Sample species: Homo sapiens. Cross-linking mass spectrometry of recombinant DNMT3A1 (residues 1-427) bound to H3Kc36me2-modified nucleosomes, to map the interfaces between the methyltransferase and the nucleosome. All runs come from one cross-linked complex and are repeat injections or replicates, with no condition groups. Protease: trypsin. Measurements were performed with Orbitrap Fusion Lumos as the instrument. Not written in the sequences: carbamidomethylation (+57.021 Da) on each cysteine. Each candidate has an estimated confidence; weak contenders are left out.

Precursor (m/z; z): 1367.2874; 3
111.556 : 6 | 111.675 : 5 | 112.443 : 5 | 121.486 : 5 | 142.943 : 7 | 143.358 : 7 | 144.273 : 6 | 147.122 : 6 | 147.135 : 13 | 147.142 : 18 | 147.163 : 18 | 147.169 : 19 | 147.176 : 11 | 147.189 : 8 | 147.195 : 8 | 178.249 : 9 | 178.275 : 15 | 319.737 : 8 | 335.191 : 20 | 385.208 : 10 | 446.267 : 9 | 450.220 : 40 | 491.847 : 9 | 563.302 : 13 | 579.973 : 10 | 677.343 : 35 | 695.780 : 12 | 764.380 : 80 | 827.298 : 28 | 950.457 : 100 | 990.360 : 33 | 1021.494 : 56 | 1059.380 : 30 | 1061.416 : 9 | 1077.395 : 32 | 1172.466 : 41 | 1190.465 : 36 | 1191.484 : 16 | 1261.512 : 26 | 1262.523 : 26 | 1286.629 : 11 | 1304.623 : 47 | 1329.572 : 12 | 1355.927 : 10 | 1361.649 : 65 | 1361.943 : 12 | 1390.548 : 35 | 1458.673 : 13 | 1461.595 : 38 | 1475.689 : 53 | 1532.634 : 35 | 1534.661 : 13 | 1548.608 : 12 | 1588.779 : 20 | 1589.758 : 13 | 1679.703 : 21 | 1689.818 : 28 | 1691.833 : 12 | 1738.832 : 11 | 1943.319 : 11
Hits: none found
Neutral mass: 4098.840 Da